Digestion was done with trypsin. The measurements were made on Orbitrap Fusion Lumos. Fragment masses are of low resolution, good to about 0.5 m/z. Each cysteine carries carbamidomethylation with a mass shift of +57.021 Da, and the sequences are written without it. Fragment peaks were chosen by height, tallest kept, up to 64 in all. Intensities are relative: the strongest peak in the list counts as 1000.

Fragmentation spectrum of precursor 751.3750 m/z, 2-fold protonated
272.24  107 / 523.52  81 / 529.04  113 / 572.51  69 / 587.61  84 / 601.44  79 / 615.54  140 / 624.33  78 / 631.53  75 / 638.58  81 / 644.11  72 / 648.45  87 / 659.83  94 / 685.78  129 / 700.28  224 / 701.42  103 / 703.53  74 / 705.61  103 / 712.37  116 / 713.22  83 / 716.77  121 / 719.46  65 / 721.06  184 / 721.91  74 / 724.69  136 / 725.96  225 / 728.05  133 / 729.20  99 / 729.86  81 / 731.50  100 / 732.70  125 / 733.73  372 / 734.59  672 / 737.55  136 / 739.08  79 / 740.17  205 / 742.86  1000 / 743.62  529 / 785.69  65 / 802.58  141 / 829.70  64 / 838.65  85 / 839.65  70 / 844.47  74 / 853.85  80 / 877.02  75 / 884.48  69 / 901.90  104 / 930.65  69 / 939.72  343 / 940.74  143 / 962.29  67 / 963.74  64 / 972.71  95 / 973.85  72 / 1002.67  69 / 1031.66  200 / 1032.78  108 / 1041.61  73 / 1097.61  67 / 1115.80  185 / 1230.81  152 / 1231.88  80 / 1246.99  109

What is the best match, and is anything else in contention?
1. LDEITTEVDVDPR, near certain, 99%

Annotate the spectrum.
precursor-H2O++ 742.86, y6 700.28, y9 1031.66, b10 1115.80, b11 1230.81, b7 802.58, y9 M+1 1032.78, y2 272.24, y6 M+1 701.42, b11 M+1 1231.88, y5 601.44, b5 572.51, y8 930.65, b10-H2O 1097.61, y7 829.70

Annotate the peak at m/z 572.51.
The peak at m/z 572.51 is assigned to b5, which represents the first 5 residues (LDEIT), charge 1+.